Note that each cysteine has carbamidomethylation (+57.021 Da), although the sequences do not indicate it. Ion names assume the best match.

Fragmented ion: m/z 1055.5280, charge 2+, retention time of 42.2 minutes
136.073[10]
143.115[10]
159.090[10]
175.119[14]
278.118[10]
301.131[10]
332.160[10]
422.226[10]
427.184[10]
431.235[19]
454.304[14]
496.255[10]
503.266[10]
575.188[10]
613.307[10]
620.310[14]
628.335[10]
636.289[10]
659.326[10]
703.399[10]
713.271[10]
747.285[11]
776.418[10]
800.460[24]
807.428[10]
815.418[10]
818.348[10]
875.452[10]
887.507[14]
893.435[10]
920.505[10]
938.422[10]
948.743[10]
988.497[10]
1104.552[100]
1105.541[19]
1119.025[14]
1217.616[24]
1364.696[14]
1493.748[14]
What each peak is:
- 1104.552: y11
- 1217.616: y12
- 800.460: y8
- 431.235: b4
- 175.119: y1
- 887.507: y9
- 1364.696: y13
- 1493.748: y14
- 332.160: b3
- 703.399: y7
- 893.435: b8
Proposed peptide: SMLVVSEFIGCSPSLSGAIR, low or SMLVVSEFIGCSPSLSGALR, low
Mass alone cannot separate the I and L versions.
Precursor neutral mass: 2109.041 Da

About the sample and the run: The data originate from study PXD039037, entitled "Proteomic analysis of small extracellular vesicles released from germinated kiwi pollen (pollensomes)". Species sampled: Actinidia chinensis. Recorded for this sample: material: extracellular vesicles from pollen; treatment: germinated pollen; medium: germination medium (10% sucrose, boric acid, calcium nitrate). The sample was digested using trypsin. Spectrometer: TripleTOF 6600.